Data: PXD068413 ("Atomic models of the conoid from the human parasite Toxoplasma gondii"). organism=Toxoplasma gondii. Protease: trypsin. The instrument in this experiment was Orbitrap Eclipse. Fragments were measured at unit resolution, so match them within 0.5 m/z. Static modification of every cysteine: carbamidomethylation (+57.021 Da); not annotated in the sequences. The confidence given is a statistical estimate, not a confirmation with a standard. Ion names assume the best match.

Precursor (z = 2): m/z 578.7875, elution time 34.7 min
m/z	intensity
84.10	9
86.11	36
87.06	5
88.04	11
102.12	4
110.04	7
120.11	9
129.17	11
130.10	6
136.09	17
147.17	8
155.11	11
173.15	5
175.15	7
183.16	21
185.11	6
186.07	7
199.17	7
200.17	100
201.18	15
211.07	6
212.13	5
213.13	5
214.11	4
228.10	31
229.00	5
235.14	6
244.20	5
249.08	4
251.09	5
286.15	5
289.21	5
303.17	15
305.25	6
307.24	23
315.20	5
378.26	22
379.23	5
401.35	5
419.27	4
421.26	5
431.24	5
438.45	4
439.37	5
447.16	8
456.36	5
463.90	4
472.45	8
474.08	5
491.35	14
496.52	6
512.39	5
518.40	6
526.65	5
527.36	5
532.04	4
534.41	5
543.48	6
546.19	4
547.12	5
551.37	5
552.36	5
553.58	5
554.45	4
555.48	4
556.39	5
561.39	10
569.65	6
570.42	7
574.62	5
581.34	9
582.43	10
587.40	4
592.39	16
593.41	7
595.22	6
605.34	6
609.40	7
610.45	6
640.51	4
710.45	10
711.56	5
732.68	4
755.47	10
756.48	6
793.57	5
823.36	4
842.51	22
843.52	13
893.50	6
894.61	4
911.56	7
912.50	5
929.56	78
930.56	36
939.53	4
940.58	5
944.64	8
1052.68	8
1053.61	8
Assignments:
m/z 86.11: L/I immonium
m/z 129.17: y1-H2O
m/z 136.09: Y immonium
m/z 147.17: y1
m/z 200.17: a2
m/z 228.10: b2
m/z 289.21: y2-H2O
m/z 307.24: y2
m/z 315.20: b3
m/z 378.26: y3
m/z 379.23: y3 isotope
m/z 491.35: y4
m/z 592.39: y5
m/z 593.41: y5 isotope
m/z 755.47: y6
m/z 756.48: y6 isotope
m/z 842.51: y7
m/z 843.52: y7 isotope
m/z 911.56: y8-H2O
m/z 929.56: y8
m/z 930.56: y8 isotope
Match: NLSSYTLACK, very high
PTMs: only the fixed ones
Chemical formula: C49H81N13O17S
Mass error: +0.9 ppm
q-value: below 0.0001
Protein match: FUN14 family protein (TGME49_311680, A0A125YM24)
Location: 47-56
Species: Toxoplasma gondii
Residues whose order the peaks leave open: N1-L2